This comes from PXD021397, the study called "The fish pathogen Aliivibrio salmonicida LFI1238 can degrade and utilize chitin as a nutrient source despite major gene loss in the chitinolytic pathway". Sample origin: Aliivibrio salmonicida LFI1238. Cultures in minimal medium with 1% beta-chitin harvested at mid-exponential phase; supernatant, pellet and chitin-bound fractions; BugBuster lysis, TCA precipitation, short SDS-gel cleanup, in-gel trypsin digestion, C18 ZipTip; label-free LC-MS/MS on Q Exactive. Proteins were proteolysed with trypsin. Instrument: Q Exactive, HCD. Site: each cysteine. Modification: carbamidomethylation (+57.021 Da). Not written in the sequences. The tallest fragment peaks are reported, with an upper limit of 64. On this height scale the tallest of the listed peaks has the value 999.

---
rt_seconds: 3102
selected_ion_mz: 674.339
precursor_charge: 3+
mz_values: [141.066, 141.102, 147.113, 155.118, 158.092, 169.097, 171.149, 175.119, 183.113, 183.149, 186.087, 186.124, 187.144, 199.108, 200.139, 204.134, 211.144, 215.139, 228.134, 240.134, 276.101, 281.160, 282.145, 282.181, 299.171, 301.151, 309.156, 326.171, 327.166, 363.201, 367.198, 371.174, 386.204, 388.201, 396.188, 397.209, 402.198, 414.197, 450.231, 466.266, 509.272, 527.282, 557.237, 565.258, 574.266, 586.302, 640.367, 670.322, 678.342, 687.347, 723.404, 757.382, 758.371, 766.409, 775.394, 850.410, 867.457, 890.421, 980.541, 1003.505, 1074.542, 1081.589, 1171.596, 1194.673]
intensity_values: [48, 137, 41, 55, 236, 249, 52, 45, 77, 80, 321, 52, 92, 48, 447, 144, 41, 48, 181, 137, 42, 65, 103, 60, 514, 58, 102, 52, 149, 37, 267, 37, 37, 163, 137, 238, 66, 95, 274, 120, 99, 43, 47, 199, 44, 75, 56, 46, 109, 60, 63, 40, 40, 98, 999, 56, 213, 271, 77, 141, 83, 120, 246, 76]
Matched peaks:
175.119,y1+ +R
363.201,y3+ +TS
450.231,y4+ +S
565.258,y5+ +D
678.342,y6+ +L
775.394,y7+ +P
388.201,y7++
890.421,y8+ +D
1003.505,y9+ +I
1074.542,y10+ +A
1171.596,y11+ +P
586.302,y11++
228.134,b2+ +NI
299.171,b3+ +A
386.204,b4+ +S
574.266,b6+ +MG
687.347,b7+ +L
850.410,b8+ +Y
158.092,y1-NH3+
757.382,y7-H2O+
758.371,y7-NH3+
281.160,b3-H2O+
282.145,b3-NH3+
557.237,b6-NH3+
670.322,b7-NH3+
200.139,a2+
141.102,PA-CO internal
169.097,PA internal
183.149,PL-CO internal
211.144,PL internal
276.101,SMG internal
282.181,PAI internal
326.171,IDP internal
397.209,PAID internal
Call: NIASMGLYPAIDPLDSTSR
Conf.: 0.99
Not ruled out: none
PTMs: none
Molecular formula: C87H141N23O30S
Monoisotopic mass: 2019.9935 Da
Share of listed intensity explained: 65%
Bonds covered: 15 of 18
Source protein: ATP synthase subunit beta (atpD, B6EHG4)
Position in protein: 332-350
Order not fixed by the main ion series: N1-I2, M5-G6, T17-S18
Probable second peptide in the scan: NAIPTQSILTITSNVVYGK (3+, m/z 673.71): y1+ 147.113, b2+ 186.087, y2+ 204.134, y3+ 367.198, y4+ 466.266, y7+ 766.409, y8+ 867.457, y9+ 980.541, y10+ 1081.589, y11+ 1194.673